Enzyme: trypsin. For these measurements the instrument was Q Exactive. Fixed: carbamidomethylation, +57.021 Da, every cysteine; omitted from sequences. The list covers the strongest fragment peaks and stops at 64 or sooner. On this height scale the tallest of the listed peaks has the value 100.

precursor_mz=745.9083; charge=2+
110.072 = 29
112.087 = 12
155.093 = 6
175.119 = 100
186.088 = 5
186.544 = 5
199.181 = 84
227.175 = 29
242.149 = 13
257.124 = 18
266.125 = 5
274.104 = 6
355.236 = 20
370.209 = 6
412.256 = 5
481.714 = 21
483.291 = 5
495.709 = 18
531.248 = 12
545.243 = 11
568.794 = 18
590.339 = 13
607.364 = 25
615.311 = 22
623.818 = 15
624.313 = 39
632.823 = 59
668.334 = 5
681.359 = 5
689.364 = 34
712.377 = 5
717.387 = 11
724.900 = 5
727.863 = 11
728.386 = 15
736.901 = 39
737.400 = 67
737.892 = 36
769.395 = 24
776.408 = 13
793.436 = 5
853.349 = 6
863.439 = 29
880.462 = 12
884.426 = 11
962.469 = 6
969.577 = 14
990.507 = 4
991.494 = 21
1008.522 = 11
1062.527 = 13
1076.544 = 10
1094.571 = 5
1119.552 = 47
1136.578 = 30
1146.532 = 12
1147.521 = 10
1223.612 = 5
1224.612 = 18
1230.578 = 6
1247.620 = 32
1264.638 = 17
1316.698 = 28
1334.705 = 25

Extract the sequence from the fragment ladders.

In neutral form, the 2+ precursor at m/z 745.9083 has a mass of 1489.802 Da.

y ladder, starting at 19.018 for water plus a proton, read from the C-terminus:
y1 175.119: +156.101 = R
y 607.364: +432.245 = an unread stretch
y 793.436: +186.072 = a gap consistent with W, or A + D, or E + G
y 880.462: +87.026 = S
y 1008.522: +128.060 = Q
y 1136.578: +128.056 = a gap consistent with Q, or A + G
y 1264.638: +128.060 = Q
Last y -> MH+ (whole peptide): 226.17 = tentatively L/I + L/I

b ions read from the N-terminal end; the starting point is a proton (1.007):
b2 227.175: +226.168 = tentatively L/I + L/I
b3 355.236: +128.061 = Q
b4 412.256: +57.020 = G
b5 483.291: +71.035 = A
b 1316.698: +833.407 = an unread stretch
Remaining mass between the last b ion and MH+ - H2O: 156.10 = R

Result: [226.168 Da]QGAQS[186.072 Da][432.245 Da]R, incomplete where a mass is shown.

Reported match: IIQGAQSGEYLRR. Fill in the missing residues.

226.168 = II (calculated 226.168)
186.072 = GE (calculated 186.064)
432.245 = YLR (calculated 432.249)
The peptide's calculated mass is 1489.800 Da.

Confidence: 99%
Identified fragments: 175.119 [y1] | 607.364 [y4] | 793.436 [y6] | 880.462 [y7] | 1008.522 [y8] | 1136.578 [y10] | 568.794 [y10(2+)] | 1264.638 [y11] | 632.823 [y11(2+)] | 689.364 [y12(2+)] | 227.175 [b2] | 355.236 [b3] | 412.256 [b4] | 483.291 [b5] | 1316.698 [b12] | 590.339 [y4-17] | 776.408 [y6-17] | 863.439 [y7-17] | 990.507 [y8-18] | 991.494 [y8-17] | 1062.527 [y9-17] | 1119.552 [y10-17] | 1247.620 [y11-17] | 623.818 [y11-18(2+)] | 624.313 [y11-17(2+)] | 681.359 [b7-17] | 199.181 [a2] | 736.901 [parent-18(2+)] | 737.400 [parent-17(2+)] | 186.088 [internal-QG] | 242.149 [internal-IQ] | 257.124 [internal-QGA] | 274.104 [internal-SGE] | 370.209 [internal-IQGA] | 112.087 [imm R-17]